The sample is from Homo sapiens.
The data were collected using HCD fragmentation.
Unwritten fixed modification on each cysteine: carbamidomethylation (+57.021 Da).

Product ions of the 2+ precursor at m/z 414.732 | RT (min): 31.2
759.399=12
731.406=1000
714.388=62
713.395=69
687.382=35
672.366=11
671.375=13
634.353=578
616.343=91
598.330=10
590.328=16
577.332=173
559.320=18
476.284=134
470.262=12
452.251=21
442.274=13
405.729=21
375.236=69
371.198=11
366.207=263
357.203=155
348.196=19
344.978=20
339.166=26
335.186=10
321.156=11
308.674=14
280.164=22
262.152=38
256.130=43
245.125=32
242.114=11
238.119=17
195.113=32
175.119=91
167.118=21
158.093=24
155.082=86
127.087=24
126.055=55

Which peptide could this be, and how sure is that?
#1 PPGTTISR (confident)

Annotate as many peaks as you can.
| m/z | ion |
|---|---|
| 175.119 | y1 |
| 262.152 | y2 |
| 375.236 | y3 |
| 476.284 | y4 |
| 577.332 | y5 |
| 634.353 | y6 |
| 731.406 | y7 |
| 366.207 | y7^2 |
| 195.113 | b2 |
| 158.093 | y1-17 |
| 245.125 | y2-17 |
| 559.320 | y5-18 |
| 280.164 | y5-18^2 |
| 616.343 | y6-18 |
| 308.674 | y6-18^2 |
| 713.395 | y7-18 |
| 357.203 | y7-18^2 |
| 167.118 | a2 |
| 405.729 | prec-18^2 |
| 127.087 | int. PG-28 |
| 155.082 | int. PG |
| 238.119 | int. PGT-18 |
| 256.130 | int. PGT |
| 470.262 | int. PGTTI |

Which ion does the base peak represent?
m/z: 731.406 | Ion: y7 | Description: the last 7 residues (PGTTISR), charge 1+

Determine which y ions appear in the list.
y1, y2, y3, y4, y5, y6 and y7.

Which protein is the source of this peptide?
Polyamine-modulated factor 1 (PMF1, Q6P1K2), residues 27 to 34.